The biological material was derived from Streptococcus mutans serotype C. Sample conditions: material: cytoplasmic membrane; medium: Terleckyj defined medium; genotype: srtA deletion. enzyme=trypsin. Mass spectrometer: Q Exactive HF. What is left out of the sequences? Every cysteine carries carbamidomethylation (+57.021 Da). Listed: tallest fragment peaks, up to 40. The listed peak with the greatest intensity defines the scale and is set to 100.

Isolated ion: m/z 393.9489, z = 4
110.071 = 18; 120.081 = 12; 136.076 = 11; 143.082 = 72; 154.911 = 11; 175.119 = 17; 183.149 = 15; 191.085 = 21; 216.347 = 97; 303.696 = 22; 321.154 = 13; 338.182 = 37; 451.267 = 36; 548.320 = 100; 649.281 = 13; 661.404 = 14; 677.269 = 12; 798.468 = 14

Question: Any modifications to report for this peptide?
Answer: None to report.

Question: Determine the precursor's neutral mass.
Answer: A neutral mass of 1571.766 Da follows from (m/z − 1.00728) × 4.

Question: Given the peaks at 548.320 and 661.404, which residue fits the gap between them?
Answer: The difference is 113.084, which corresponds to leucine or isoleucine (L/I), residue mass 113.084.

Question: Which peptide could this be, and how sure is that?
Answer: SMQGSHFHLPIYR
Probability correct: 99%

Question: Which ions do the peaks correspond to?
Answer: y1 175.119 | y2 338.182 | y3 451.267 | y4 548.320 | y5 661.404 | y6 798.468 | y2-NH3 321.154 | a2 191.085 | H immonium 110.071 | F immonium 120.081 | Y immonium 136.076

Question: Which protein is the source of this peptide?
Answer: RNA methyltransferase (IGS65_000165, A0AAX1K2E2), residues 148 to 160.

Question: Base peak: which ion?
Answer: For m/z 548.320, the assignment is y4: the last 4 residues (PIYR), charge 1+.